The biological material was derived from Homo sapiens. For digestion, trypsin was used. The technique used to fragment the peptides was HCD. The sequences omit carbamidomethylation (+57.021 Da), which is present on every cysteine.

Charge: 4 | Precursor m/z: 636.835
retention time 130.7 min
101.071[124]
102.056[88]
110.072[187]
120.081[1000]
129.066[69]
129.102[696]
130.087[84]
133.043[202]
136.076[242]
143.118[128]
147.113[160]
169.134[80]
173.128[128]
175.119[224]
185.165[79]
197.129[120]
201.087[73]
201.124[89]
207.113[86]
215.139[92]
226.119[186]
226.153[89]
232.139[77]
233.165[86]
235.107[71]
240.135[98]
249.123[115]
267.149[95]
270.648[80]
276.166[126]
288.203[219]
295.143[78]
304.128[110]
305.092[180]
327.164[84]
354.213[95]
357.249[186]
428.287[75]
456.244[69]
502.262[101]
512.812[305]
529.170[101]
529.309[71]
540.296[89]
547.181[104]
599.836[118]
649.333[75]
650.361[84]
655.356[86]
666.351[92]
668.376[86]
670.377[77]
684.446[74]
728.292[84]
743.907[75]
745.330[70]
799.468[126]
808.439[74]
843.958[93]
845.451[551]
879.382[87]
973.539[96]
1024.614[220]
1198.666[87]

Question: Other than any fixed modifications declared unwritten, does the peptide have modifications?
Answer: No, there is none to report.

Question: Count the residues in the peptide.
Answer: The peptide is 24 residues long.

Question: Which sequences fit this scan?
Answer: SGCIVNNLAEFTVDPKDAGKAPLK
How sure: 99%

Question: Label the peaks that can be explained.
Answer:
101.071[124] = ?
102.056[88] = imm. E
110.072[187] = ?
120.081[1000] = imm. F
129.066[69] = ?
129.102[696] = y1-H2O
130.087[84] = y1-NH3
133.043[202] = imm. C(cam)
136.076[242] = ?
143.118[128] = ?
147.113[160] = y1
169.134[80] = ?
173.128[128] = ?
175.119[224] = ?
185.165[79] = ?
197.129[120] = ?
201.087[73] = ?
201.124[89] = ?
207.113[86] = ?
215.139[92] = ?
226.119[186] = ?
226.153[89] = ?
232.139[77] = ?
233.165[86] = ?
235.107[71] = ?
240.135[98] = ?
249.123[115] = ?
267.149[95] = ?
270.648[80] = ?
276.166[126] = ?
288.203[219] = ?
295.143[78] = ?
304.128[110] = ?
305.092[180] = b3
327.164[84] = ?
354.213[95] = internal-GKAP
357.249[186] = y3
428.287[75] = y4
456.244[69] = ?
502.262[101] = ?
512.812[305] = y10 2+
529.170[101] = ?
529.309[71] = ?
540.296[89] = ?
547.181[104] = ?
599.836[118] = ?
649.333[75] = ?
650.361[84] = ?
655.356[86] = ?
666.351[92] = ?
668.376[86] = ?
670.377[77] = y13 2+
684.446[74] = y7
728.292[84] = ?
743.907[75] = ?
745.330[70] = b7
799.468[126] = y8
808.439[74] = y15 2+
843.958[93] = y16 2+
845.451[551] = ?
879.382[87] = ?
973.539[96] = ?
1024.614[220] = y10
1198.666[87] = ?

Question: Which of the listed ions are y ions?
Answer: y1, y3, y4, y7, y8, y10, y13, y15 and y16.

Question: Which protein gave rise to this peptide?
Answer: Filamin-B (FLNB, O75369), residues 658 to 681.

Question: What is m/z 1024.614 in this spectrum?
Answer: The ion at m/z 1024.614 is y10, corresponding to the last 10 residues (PKDAGKAPLK), charge 1+.